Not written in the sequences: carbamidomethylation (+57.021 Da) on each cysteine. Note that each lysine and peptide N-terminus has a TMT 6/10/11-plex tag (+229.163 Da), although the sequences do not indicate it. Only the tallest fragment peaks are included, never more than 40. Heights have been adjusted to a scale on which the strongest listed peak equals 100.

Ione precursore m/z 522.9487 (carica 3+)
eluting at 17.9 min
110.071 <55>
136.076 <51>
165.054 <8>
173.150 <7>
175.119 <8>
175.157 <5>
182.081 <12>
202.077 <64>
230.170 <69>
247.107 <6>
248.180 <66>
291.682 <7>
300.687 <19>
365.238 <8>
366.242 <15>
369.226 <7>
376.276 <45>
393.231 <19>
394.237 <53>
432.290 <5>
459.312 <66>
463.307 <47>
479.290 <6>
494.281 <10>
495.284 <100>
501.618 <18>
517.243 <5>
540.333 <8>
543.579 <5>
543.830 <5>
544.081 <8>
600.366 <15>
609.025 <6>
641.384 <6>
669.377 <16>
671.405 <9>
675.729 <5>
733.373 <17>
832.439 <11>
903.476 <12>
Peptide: M[Oxidation]LNEYAHSK, probability 98%
Chemical formula: C63[13C]8H113N15[15N]2O20S; Precursor error: -2.2 ppm; Cleavages seen: 5 of 8; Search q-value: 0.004; Residues the ladder does not order: M1-E4
Marked peaks:
230.170: intact tag
110.071: Imm-H
136.076: Imm-Y
463.307: y_2
376.276: y_1
300.687: y_3++
501.618: precursor-CH4SO+++
733.373: b_4
669.377: b_4-CH4SO
600.366: y_3
903.476: b_6-CH4SO
832.439: b_5-CH4SO
671.405: y_4
540.333: b_3-CH4SO
291.682: y_3-H2O++

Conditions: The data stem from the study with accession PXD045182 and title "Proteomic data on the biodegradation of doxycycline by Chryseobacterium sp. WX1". Taxon: Chryseobacterium sp. P567. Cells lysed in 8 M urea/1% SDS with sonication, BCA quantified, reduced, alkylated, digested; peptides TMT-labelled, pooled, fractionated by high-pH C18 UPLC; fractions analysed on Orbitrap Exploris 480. Experimental condition: strain: WX1; material: cells; time: 24 h; medium: doxycycline degradation medium. The sample was digested using trypsin. For these measurements the instrument was Orbitrap Exploris 480 and fragmentation was done by HCD.